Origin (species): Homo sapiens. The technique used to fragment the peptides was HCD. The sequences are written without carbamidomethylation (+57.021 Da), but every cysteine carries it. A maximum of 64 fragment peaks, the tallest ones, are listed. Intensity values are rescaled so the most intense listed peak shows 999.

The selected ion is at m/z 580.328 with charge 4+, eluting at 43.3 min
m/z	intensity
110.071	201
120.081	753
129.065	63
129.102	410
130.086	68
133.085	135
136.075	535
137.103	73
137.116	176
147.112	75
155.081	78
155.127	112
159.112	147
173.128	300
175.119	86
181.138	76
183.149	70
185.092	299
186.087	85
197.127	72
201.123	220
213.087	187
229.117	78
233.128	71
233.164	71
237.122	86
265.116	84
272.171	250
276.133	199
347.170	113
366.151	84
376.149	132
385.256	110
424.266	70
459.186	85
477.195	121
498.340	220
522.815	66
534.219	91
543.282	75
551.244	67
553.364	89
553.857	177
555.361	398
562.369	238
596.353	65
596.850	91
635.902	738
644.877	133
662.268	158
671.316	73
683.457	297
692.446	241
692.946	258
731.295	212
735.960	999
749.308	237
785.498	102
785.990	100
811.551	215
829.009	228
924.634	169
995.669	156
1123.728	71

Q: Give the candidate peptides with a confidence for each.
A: DPYTGQSVSLFQALKKGLIPR 95%

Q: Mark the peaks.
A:
mz,ion
120.081,F immonium
136.075,Y immonium
173.128,SL-CO internal
175.119,y1
185.092,a2
186.087,GQ internal
201.123,SL internal
213.087,b2
237.122,YT-CO internal
265.116,YT internal
272.171,y2
276.133,FQ internal
347.170,FQA internal
376.149,b3
385.256,y3
424.266,y11^3
459.186,b4-H2O
477.195,b4
498.340,y4
534.219,b5
553.857,y10-NH3^2
555.361,y5
562.369,y10^2
635.902,y11^2
683.457,y6
692.446,y12^2
692.946,y12^2 13C
731.295,b7-H2O
735.960,y13^2
749.308,b7
785.498,y14^2
811.551,y7
829.009,y15^2
924.634,y8
995.669,y9
1123.728,y10

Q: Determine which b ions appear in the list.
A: b2, b3, b4, b5 and b7.

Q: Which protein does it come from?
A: Plectin (PLEC, Q15149), residues 3244 to 3264.

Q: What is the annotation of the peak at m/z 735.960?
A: You are looking at y13^2 at m/z 735.960, which corresponds to the last 13 residues (SLFQALKKGLIPR), charge 2+.